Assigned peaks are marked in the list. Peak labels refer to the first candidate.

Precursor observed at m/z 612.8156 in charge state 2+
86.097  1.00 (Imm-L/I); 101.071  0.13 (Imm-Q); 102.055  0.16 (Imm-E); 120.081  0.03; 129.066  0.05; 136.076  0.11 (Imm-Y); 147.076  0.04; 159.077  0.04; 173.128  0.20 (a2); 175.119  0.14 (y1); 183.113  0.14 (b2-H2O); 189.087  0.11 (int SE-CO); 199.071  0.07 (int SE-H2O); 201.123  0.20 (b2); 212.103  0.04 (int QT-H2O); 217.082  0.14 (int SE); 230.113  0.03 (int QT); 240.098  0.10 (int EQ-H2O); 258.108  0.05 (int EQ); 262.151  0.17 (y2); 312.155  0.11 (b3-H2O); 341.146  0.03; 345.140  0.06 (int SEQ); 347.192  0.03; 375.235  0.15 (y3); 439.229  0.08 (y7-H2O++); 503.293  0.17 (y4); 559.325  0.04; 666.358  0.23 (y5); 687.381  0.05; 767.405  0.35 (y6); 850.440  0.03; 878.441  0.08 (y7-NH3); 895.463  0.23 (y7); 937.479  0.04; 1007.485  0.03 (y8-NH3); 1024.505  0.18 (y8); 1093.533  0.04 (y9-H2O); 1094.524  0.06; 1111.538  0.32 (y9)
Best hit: ISEQTYQLSR
Probability: 0.99
Modified residues: none
Molecular formula: C52H85N15O19
Theoretical neutral mass: 1223.6146 Da
Matched intensity: 91%
Protein's organism: Mus musculus
Order not shown by the fragments: none

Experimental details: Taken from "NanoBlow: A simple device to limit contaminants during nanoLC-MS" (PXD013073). Species sampled: Mus musculus. Experimental condition: material: brain tryptic digest; dose: 500 ng peptide injected. Proteins were digested with trypsin. MS instrument: Q Exactive | fragmentation: HCD.